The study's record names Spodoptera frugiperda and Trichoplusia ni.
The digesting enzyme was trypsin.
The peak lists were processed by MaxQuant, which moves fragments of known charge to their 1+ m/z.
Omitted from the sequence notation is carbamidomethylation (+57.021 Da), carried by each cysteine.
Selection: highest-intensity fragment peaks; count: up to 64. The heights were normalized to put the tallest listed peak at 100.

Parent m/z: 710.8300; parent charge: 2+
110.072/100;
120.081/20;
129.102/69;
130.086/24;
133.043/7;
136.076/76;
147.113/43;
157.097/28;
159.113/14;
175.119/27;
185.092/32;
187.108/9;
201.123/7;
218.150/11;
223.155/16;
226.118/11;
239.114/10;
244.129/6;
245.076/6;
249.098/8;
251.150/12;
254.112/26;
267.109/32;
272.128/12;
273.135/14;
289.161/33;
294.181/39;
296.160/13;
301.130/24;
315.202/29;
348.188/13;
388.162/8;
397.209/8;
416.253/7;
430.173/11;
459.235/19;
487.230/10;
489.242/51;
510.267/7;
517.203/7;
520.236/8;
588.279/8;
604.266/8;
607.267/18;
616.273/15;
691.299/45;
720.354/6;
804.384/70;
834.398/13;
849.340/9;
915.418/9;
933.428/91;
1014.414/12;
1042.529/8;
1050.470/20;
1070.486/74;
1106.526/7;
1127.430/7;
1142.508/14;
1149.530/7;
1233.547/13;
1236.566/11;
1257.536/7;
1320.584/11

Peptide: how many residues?
Length: 14 residues.

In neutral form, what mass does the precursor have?
1419.645 Da, i.e. (m/z − 1.00728) × 2.

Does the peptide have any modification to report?
No, none to report.

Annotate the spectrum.
147.113	y1
348.188	y3
520.236	y5
607.267	y6
720.354	y7
834.398	y8
1050.470	y10
1149.530	y11
1236.566	y12
185.092	b2
129.102	y1-H2O
130.086	y1-NH3
254.112	b3-H2O
157.097	a2
244.129	a3

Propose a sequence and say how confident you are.
SPSVDTNLSGDSNK (confident, 99%)
Another precursor seems to contribute: VSYHEISDAENR [z=2] - y1 175.119, b2 187.108, y2 289.161, b4 487.230, y4 489.242, y5 604.266, b5 616.273, y6 691.299, y7 804.384, y8 933.428, y9 1070.486, y10 1233.547, y11 1320.584